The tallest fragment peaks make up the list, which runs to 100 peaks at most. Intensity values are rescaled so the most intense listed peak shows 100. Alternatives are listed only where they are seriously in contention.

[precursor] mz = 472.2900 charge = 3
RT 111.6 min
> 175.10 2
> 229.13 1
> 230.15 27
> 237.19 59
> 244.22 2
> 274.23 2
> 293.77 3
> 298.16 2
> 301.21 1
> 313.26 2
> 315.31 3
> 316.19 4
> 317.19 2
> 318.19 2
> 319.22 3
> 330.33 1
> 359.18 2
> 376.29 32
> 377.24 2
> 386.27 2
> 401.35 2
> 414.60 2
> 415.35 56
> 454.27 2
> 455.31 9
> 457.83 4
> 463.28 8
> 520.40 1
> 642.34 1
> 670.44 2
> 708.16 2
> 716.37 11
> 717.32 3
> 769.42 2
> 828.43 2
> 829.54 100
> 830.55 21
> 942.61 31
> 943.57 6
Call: [TMT6plex]-ELEDLIPK[TMT6plex]
Conf.: tentative
Also possible: [TMT6plex]-EIDELIPK[TMT6plex], speculative
Another sequence also explains some of the peaks.
Neutral mass: 1413.848 Da
Assignments (top candidate):
y2^2 237.19
y3^2 293.77
y1 376.29
y1 iso1 377.24
b5^2 415.35
y2-H2O 455.31
b4 716.37
b4 iso1 717.32
b5 829.54
b5 iso1 830.55
b6 942.61

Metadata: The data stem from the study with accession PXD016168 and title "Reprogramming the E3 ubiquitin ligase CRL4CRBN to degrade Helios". Source species: Homo sapiens. Experimental condition: run type: fraction series; strain: Jurkat; material: cells; health: T-cell acute lymphoblastic leukemia cell line; time: 4 hours; tmt channels: vehicle (DMSO) x3, ALV1 1 µM, ALV2 1 µM; fraction: 23. The sample was digested using trypsin. Acquisition: CID on Orbitrap Fusion Lumos. Fragments were measured at unit resolution, so match them within 0.5 m/z.